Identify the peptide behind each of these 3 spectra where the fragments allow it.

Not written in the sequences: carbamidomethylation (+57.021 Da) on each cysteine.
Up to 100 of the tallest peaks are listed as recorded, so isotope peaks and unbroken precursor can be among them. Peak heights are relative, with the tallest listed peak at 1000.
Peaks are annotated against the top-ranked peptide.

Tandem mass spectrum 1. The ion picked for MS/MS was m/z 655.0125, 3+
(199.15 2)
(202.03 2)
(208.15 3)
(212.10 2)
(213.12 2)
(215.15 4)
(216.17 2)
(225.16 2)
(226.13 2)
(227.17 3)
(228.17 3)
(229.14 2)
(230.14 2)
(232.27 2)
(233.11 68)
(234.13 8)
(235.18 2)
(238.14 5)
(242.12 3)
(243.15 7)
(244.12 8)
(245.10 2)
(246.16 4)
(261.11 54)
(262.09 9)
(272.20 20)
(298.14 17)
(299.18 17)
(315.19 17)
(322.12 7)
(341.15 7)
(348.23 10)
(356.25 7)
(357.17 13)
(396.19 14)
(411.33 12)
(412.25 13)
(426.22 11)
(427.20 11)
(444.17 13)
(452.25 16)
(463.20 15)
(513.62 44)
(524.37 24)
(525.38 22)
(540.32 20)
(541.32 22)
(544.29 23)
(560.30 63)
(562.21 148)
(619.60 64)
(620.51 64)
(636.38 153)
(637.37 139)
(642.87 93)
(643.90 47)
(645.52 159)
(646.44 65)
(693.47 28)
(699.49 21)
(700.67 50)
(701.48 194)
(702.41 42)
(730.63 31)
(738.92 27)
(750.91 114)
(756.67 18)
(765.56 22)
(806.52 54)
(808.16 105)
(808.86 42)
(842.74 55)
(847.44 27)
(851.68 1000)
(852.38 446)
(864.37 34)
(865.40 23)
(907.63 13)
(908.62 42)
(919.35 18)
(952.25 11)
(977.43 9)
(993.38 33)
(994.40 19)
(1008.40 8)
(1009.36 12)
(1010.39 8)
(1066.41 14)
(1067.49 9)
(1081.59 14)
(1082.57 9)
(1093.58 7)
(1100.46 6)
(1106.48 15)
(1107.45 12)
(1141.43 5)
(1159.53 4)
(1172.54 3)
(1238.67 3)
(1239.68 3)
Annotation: 701.48 y12^2 | 750.91 y13^2 | 808.16 y14^2 | 851.68 y15^2 | 908.62 y16^2 | 261.11 b2 | 562.21 b5 | 544.29 b5-H2O | 847.44 b15-H2O^2 | 233.11 a2
Match: FLSDVYPDGFK[+4.0251]GHMLTK[+4.0251]
Certainty: 99%
Theoretical neutral mass: 1962.0161 Da
Protein: Propionyl-CoA carboxylase alpha chain, mitochondrial (PCCA, P05165)
Species: Homo sapiens

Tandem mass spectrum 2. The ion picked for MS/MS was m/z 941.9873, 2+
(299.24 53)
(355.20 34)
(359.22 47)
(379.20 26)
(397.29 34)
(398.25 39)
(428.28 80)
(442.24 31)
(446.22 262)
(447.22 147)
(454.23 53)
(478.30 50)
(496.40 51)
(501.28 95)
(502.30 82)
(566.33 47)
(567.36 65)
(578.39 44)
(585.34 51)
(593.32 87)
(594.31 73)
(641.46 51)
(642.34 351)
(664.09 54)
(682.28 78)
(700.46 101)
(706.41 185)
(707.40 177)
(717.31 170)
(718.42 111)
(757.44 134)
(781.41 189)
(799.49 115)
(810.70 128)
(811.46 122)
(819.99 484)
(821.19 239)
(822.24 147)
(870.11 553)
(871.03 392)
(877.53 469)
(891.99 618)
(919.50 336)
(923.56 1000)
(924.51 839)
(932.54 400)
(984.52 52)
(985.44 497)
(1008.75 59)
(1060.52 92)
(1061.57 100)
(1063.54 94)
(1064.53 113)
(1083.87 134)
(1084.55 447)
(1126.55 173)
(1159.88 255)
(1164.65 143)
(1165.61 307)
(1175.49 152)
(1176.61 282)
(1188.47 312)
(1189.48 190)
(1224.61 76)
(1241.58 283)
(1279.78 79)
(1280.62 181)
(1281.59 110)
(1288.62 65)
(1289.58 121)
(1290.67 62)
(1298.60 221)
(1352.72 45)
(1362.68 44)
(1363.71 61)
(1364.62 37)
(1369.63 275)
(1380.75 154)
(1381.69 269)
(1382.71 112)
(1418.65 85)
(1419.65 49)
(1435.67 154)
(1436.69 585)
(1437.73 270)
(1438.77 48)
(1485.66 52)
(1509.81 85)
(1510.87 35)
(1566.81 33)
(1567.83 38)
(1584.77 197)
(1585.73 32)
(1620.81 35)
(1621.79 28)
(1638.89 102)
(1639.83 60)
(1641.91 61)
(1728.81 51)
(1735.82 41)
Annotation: 299.24 y3 | 398.25 y4 | 642.34 y6 | 757.44 y7 | 985.44 y9 | 1084.55 y10 | 1298.60 y12 | 1369.63 y13 | 585.34 b6 | 700.46 b7 | 799.49 b8 | 1126.55 b11 | 1241.58 b12 | 1485.66 b14 | 1584.77 b15 | 1641.91 b16 | 1728.81 b17 | 1280.62 y12-H2O | 819.99 y16-H2O^2 | 397.29 b4-H2O | 496.40 b5-H2O | 567.36 b6-H2O | 682.28 b7-H2O | 781.41 b8-H2O | 1224.61 b12-NH3 | 1566.81 b15-H2O | 1567.83 b15-NH3 | 984.52 a10 | 932.54 p-H2O^2 | 1585.73 b15 iso1
Match: LITSVADVVNNDPM[+15.9949]VGSK[+8.0142]
Certainty: 98%
Theoretical neutral mass: 1881.9597 Da
Protein: Glycogen phosphorylase, liver form (PYGL, P06737)
Species: Homo sapiens

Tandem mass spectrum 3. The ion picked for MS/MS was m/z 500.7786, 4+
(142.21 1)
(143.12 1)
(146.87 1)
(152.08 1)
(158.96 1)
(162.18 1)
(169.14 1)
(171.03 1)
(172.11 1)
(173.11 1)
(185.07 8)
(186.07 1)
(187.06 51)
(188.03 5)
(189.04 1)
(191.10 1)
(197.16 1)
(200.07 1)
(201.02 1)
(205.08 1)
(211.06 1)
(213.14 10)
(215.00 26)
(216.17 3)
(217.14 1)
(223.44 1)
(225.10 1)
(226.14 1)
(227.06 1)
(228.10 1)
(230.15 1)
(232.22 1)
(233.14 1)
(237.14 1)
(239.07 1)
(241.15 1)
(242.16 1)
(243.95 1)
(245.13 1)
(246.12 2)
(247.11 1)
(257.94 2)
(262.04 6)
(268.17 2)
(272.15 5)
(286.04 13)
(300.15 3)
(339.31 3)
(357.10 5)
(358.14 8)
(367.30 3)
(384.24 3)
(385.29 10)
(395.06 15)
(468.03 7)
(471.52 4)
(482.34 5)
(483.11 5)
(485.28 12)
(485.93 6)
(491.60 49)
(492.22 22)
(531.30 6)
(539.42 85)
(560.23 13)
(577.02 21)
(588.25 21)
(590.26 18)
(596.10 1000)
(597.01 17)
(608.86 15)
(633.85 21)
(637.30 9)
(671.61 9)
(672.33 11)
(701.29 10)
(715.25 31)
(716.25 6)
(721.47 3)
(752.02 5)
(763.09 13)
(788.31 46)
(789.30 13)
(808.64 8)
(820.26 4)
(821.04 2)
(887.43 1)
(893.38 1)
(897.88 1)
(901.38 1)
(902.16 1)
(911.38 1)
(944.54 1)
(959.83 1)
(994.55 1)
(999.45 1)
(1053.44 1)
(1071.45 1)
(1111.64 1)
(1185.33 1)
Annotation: none made
Match: no reliable match

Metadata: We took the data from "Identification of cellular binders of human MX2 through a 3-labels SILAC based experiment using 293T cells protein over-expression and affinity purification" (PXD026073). In terms of species, the sample is from Homo sapiens. Protease: trypsin. Instrument | LTQ Orbitrap Velos. Low-resolution MS/MS; allow 0.5 m/z on fragment masses.